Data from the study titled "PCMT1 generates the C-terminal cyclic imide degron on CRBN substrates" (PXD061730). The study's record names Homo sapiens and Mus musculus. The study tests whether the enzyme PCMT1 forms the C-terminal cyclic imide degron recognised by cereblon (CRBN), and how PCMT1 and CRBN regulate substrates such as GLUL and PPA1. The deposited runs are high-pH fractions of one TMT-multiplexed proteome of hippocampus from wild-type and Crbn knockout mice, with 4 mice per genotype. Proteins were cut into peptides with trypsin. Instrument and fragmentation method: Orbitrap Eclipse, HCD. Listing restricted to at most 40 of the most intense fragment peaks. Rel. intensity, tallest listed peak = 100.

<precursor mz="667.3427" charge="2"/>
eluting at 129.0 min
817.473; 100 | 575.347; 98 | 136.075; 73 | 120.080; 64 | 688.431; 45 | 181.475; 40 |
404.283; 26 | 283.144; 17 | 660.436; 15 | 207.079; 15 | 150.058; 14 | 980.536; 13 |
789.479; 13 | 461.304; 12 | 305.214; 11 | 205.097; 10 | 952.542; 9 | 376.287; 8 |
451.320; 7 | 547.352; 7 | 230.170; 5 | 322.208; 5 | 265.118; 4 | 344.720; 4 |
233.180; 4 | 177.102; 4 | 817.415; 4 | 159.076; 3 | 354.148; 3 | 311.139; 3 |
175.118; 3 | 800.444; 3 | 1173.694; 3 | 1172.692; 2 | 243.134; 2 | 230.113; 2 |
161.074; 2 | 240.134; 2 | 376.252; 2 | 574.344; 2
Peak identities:
817.473 → b5
575.347 → b3
136.075 → immonium Y
120.080 → immonium F
688.431 → b4
404.283 → b1
283.144 → YF-CO internal
660.436 → a4
207.079 → y2
150.058 → y1
980.536 → b6
789.479 → a5
461.304 → b2
305.214 → whole tag
205.097 → FG internal
952.542 → a6
376.287 → a1
547.352 → a3
177.102 → FG-CO internal
354.148 → y3
311.139 → YF internal
800.444 → b5-NH3
243.134 → IE internal
Top hit: [TMTpro]-VGNIEYFGM [99%]
Molecular formula: C55[13C]7H93N11[15N]2O17S; Calculated monoisotopic mass: 1332.6709 Da; Error: -0.0 ppm; Share of listed intensity explained: 86%; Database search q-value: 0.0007; Protein match: Sodium/potassium-transporting ATPase subunit beta-1 (Atp1b1, P14094); Residues: 225-233; Organism: Mus musculus; Observed mass: 1332.671 Da